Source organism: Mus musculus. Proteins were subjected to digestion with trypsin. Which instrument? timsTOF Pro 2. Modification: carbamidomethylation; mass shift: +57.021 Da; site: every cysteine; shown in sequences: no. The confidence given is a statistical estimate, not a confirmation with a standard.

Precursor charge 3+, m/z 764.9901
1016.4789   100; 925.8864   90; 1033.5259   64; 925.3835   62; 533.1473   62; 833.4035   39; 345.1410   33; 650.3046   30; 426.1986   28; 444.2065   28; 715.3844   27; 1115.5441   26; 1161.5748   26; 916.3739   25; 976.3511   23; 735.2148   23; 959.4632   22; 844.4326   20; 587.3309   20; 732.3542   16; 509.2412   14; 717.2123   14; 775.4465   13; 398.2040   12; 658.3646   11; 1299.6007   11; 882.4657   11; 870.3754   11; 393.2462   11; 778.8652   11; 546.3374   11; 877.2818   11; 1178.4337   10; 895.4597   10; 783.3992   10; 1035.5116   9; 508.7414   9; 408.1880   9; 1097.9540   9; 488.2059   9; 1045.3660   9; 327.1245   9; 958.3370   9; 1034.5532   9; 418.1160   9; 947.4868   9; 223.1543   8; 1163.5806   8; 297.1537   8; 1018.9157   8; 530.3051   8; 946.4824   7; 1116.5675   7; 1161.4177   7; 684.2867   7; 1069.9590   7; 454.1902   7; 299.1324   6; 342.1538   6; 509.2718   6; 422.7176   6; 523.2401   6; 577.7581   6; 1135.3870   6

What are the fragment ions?
393.2462 y3, 530.3051 y4, 587.3309 y5, 658.3646 y6, 715.3844 y7, 844.4326 y8, 422.7176 y8(2+), 959.4632 y9, 1016.4789 y10, 508.7414 y10(2+), 1115.5441 y11, 925.3835 y16(2+), 444.2065 b5, 976.3511 b9, 1178.4337 b10, 1299.6007 y12-18, 650.3046 y12-18(2+), 916.3739 y16-18(2+), 297.1537 b4-18, 426.1986 b5-18, 958.3370 b9-18, 342.1538 int GHF, 345.1410 int GTGE, 533.1473 int PCCD, 735.2148 int PCCDW(ox), 925.8864 y16(2+) iso1

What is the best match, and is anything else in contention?
VGTGEPCCDW(ox)VGDEGAGHFVK [0.90]

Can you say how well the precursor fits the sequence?
-4.0 ppm, based on a calculated m/z of 764.9931.

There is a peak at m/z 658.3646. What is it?
The ion y6 gives the peak at m/z 658.3646; it corresponds to the last 6 residues (AGHFVK), charge 1+.

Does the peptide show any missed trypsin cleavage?
None.

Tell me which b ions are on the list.
b5, b9 and b10.